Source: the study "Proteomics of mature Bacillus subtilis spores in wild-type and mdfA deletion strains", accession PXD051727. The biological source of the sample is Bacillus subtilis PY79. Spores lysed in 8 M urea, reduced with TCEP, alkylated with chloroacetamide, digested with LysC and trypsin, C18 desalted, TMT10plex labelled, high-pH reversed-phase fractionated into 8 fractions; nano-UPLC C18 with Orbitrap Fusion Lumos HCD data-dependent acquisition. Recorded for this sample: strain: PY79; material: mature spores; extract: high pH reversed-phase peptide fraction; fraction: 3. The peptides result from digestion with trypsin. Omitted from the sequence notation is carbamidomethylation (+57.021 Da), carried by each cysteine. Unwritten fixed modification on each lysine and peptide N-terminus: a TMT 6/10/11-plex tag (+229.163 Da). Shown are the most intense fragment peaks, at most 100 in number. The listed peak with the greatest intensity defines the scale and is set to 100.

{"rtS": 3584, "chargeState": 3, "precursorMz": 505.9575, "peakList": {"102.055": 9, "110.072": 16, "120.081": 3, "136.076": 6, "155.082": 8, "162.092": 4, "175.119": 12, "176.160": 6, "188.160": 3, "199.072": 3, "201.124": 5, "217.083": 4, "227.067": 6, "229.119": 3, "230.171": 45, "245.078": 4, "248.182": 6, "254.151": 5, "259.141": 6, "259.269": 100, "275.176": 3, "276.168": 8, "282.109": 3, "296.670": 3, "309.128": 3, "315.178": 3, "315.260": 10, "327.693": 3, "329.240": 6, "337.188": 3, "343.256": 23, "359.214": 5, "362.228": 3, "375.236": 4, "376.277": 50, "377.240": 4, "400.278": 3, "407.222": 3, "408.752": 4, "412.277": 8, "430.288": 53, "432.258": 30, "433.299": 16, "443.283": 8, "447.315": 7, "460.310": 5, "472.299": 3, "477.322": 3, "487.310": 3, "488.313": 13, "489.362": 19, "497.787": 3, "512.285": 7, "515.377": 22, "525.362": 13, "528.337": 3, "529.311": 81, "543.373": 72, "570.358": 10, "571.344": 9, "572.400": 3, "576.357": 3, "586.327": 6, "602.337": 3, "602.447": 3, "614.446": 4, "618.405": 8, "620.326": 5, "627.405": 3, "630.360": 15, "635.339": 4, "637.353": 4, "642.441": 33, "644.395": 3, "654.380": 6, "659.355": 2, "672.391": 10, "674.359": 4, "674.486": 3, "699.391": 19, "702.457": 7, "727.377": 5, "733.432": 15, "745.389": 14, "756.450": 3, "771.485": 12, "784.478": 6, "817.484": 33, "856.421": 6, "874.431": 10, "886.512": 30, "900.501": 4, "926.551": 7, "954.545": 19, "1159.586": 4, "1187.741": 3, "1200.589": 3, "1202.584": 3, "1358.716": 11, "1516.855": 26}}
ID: ISIVEDTPGVTR (prob. 0.99)
Modified residues: only the fixed ones
Chemical formula: C63[13C]4H115N16[15N]O22
Calculated mass: 1514.8507 Da
Mass error: -0.0 ppm
Intensity explained: 50%
Bonds covered: 11 of 11
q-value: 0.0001
Source protein: GTPase Der (der, P50743)
Location: 28-39
Taxon: Bacillus subtilis
Observed mass: 1514.851 Da
Order not shown by the fragments: none
Fragment annotation: 529.311 (y5), 543.373 (b3), 430.288 (b2), 230.171 (cleaved tag), 642.441 (b4), 886.512 (b6), 432.258 (y4), 343.256 (b1), 515.377 (a3), 630.360 (y6), 745.389 (y7), 525.362 (b3-H2O), 175.119 (y1), 771.485 (b5), 315.260 (a1), 874.431 (y8), 102.055 (imm(E)), 155.082 (PG internal), 412.277 (b2-H2O), 276.168 (y2), 512.285 (y5-NH3), 856.421 (y8-H2O), 259.141 (y2-NH3), 227.067 (ED-H2O internal), 201.124 (SI internal), 727.377 (y7-H2O), 254.151 (PGV internal), 217.083 (DT internal), 245.078 (ED internal), 614.446 (a4), 375.236 (y3), 229.119 (VE internal), 199.072 (DT-H2O internal)